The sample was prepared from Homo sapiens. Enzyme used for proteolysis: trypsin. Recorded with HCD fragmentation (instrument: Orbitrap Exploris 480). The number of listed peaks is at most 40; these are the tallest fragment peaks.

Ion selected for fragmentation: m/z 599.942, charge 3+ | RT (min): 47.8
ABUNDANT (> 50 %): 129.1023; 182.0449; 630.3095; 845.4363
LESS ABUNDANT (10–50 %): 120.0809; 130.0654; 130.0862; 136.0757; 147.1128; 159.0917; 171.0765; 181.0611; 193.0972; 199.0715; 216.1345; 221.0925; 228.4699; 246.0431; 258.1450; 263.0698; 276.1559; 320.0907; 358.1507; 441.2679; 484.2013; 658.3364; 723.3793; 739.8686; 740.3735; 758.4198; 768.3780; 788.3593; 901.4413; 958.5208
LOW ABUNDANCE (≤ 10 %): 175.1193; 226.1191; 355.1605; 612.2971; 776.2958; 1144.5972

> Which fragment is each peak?
y1-H2O at 129.1023, y1-NH3 at 130.0862, imm. Y at 136.0757, y1 at 147.1128, imm. W at 159.0917, GY-CO internal at 193.0972, b2-CH4SO at 199.0715, SK internal at 216.1345, GY internal at 221.0925, PQ internal at 226.1191, y2-H2O at 258.1450, b2 at 263.0698, y2 at 276.1559, b3 at 320.0907, PQE internal at 355.1605, GNW internal at 358.1507, PQEE internal at 484.2013, y5-H2O at 612.2971, y5 at 630.3095, y11^2 at 658.3364, y12^2 at 739.8686, y12^2 13C at 740.3735, y13^2 at 768.3780, b7-CH4SO at 776.2958, y7 at 845.4363, y8 at 958.5208, y9 at 1144.5972

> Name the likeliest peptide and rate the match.
* DM[Oxidation]GYGNWISKPQEEK | confident, 99%